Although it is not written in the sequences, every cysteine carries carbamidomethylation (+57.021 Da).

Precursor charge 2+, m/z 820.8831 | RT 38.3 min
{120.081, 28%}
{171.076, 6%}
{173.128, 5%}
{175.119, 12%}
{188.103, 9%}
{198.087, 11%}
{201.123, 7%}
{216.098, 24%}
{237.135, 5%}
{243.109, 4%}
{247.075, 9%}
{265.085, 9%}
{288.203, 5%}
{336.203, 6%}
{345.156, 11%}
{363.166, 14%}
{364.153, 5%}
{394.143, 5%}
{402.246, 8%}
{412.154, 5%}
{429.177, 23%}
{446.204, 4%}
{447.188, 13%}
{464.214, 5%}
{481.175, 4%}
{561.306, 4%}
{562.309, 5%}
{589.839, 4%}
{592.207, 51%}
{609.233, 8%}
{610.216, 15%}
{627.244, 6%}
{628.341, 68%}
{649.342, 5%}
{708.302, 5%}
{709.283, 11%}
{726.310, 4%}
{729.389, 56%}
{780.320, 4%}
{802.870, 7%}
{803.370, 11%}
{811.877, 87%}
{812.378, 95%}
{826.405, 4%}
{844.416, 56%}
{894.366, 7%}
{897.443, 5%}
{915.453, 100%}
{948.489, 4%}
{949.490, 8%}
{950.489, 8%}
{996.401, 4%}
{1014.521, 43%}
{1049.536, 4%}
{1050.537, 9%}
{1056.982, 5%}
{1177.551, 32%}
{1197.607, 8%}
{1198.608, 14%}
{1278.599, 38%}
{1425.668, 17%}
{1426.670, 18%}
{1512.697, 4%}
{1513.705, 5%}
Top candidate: QSFTM[Dioxidation]VADTPENLR (confidence 90%)
Modified residues: dioxidation on M5
Elemental formula: C68H109N19O26S
Theoretical neutral mass: 1639.7512 Da
Precursor error: +0.3 ppm
Intensity explained: 81%
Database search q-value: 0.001
From protein: LIM and SH3 domain protein 1 (LASP1, Q14847)
Residues: 60-73
Species: Homo sapiens
Measured neutral mass: 1639.752 Da
Residues whose order the peaks leave open: P10-E11
Assignments:
{120.081, 28%} [immonium F]
{171.076, 6%} [unknown]
{173.128, 5%} [unknown]
{175.119, 12%} [y1]
{188.103, 9%} [a2]
{198.087, 11%} [b2-H2O]
{201.123, 7%} [unknown]
{216.098, 24%} [b2]
{237.135, 5%} [unknown]
{243.109, 4%} [unknown]
{247.075, 9%} [internal-TM[Dioxidation]-H2O]
{265.085, 9%} [internal-TM[Dioxidation]]
{288.203, 5%} [y2]
{336.203, 6%} [unknown]
{345.156, 11%} [b3-H2O]
{363.166, 14%} [b3]
{364.153, 5%} [internal-TM[Dioxidation]V]
{394.143, 5%} [internal-FTM[Dioxidation]-H2O]
{402.246, 8%} [y3]
{412.154, 5%} [internal-FTM[Dioxidation]]
{429.177, 23%} [unknown]
{446.204, 4%} [b4-H2O]
{447.188, 13%} [b4-NH3]
{464.214, 5%} [b4]
{481.175, 4%} [unknown]
{561.306, 4%} [unknown]
{562.309, 5%} [unknown]
{589.839, 4%} [unknown]
{592.207, 51%} [unknown]
{609.233, 8%} [b5-H2O]
{610.216, 15%} [b5-NH3]
{627.244, 6%} [b5]
{628.341, 68%} [y5]
{649.342, 5%} [unknown]
{708.302, 5%} [b6-H2O]
{709.283, 11%} [b6-NH3]
{726.310, 4%} [b6]
{729.389, 56%} [y6]
{780.320, 4%} [b7-NH3]
{802.870, 7%} [unknown]
{803.370, 11%} [unknown]
{811.877, 87%} [precursor-H2O++]
{812.378, 95%} [precursor-H2O++ iso1]
{826.405, 4%} [y7-H2O]
{844.416, 56%} [y7]
{894.366, 7%} [b8-H2O]
{897.443, 5%} [y8-H2O]
{915.453, 100%} [y8]
{948.489, 4%} [unknown]
{949.490, 8%} [unknown]
{950.489, 8%} [unknown]
{996.401, 4%} [b9-NH3]
{1014.521, 43%} [y9]
{1049.536, 4%} [unknown]
{1050.537, 9%} [unknown]
{1056.982, 5%} [unknown]
{1177.551, 32%} [y10]
{1197.607, 8%} [unknown]
{1198.608, 14%} [unknown]
{1278.599, 38%} [y11]
{1425.668, 17%} [y12]
{1426.670, 18%} [y12 iso1]
{1512.697, 4%} [y13]
{1513.705, 5%} [y13 iso1]

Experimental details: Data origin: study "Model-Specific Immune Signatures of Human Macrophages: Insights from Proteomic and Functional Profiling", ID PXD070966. The analysed material came from Homo sapiens. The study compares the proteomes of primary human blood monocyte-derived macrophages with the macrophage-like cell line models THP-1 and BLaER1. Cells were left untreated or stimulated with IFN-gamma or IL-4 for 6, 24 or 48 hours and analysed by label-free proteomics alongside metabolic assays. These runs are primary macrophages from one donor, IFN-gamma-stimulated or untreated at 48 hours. Recorded for this sample: material: PBMC-derived macrophages; treatment: untreated; time: 48 h; medium: RPMI-1640 with 5% human serum and M-CSF. The digestion used trypsin. Acquisition details: instrument Orbitrap Exploris 480, fragmentation HCD.